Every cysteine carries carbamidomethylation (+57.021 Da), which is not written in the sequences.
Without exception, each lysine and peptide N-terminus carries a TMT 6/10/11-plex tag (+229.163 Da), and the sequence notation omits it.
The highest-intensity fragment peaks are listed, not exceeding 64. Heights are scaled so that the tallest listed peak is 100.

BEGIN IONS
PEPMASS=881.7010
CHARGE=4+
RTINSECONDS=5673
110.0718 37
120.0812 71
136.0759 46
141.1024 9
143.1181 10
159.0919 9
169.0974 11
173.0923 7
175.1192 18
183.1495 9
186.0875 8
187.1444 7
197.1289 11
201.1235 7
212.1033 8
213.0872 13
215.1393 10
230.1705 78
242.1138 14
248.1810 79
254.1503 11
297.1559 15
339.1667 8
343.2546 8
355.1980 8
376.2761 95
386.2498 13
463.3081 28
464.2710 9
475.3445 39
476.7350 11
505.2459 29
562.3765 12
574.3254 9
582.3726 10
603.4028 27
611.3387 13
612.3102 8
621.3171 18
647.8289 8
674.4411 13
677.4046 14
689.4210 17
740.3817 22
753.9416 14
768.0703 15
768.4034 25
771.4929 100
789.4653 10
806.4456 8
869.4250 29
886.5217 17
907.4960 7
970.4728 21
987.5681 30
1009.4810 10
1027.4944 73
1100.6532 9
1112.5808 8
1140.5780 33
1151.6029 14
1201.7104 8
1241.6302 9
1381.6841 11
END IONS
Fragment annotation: 376.2761 (y1 +K), 475.3445 (y2 +V), 603.4028 (y3 +Q), 674.4411 (y4 +A), 771.4929 (y5 +P), 386.2498 (y5++), 886.5217 (y6 +D), 987.5681 (y7 +T), 1100.6532 (y8 +I), 1201.7104 (y9 +T), 464.2710 (b2 +FS), 611.3387 (b3 +F), 740.3817 (b4 +E), 869.4250 (b5 +E), 970.4728 (b6 +T), 1027.4944 (b7 +G), 1140.5780 (b8 +I), 1241.6302 (b9 +T), 1009.4810 (b7-H2O), 1381.6841 (b11-H2O), 1112.5808 (a8), 141.1024 (PA-CO internal), 169.0974 (PA internal), 173.0923 (TA internal), 186.0875 (GQ internal), 187.1444 (IT-CO internal), 197.1289 (IT-H2O internal), 201.1235 (SL internal), 213.0872 (DP internal), 215.1393 (IT internal), 297.1559 (PAQ internal), 120.0812 (immonium F), 136.0759 (immonium Y), 230.1705 (cleaved tag)
Top candidate: FSFEETGITASFYGGSLNGQTITDPAQVK
How sure: 99%
Formula: C153[13C]8H245N35[15N]2O51 | Calculated mass: 3522.7924 Da | Precursor error: -5.0 ppm | Share of listed intensity explained: 65% | Source protein: Photosystem II CP47 reaction center protein (psbB, P31094) | Position in protein: 390-418 | Species: Synechococcus elongatus

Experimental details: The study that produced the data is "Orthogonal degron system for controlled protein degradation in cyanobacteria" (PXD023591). organism=Synechococcus elongatus PCC 7942 = FACHB-805. The sample: strain: PCC 7942; method: TMT labelling, nanoLC-MS/MS Q Exactive HF-X, HCD DDA; mixed conditions: uninduced, 2 h induced, 4 h induced degron system (3 replicates each). The digesting enzyme was trypsin.